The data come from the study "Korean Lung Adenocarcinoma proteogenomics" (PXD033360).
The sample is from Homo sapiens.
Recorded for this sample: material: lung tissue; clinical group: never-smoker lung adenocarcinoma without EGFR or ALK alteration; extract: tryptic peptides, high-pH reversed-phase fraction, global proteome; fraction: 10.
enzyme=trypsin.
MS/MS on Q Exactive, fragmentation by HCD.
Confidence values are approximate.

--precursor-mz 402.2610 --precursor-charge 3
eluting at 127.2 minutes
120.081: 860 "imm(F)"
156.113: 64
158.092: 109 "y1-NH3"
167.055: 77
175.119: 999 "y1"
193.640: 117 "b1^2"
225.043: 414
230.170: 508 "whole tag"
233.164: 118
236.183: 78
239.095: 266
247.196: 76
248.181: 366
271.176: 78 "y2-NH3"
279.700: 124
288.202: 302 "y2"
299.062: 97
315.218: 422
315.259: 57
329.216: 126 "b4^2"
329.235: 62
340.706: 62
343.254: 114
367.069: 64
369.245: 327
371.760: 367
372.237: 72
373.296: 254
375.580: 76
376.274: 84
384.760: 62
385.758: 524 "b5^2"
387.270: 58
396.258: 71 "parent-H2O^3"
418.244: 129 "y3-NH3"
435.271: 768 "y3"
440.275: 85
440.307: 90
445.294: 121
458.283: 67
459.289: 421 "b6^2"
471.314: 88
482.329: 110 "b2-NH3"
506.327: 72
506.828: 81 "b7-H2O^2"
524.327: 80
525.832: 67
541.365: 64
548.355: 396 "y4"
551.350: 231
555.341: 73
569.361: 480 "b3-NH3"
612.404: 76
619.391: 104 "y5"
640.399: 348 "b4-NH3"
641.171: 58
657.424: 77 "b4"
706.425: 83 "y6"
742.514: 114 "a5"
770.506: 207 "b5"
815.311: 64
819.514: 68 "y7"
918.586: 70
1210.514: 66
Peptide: (+229.16)-RLSAIFLR
Est. probability: 99%
Runners-up: none close
Elemental formula: C53[13C]4H98N15[15N]O12
Share of listed intensity explained: 58%
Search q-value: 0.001
From protein: Protein polybromo-1 (PBRM1, Q86U86)
Protein positions: 679-686
Protein's organism: Homo sapiens
Measured neutral mass: 1203.761 Da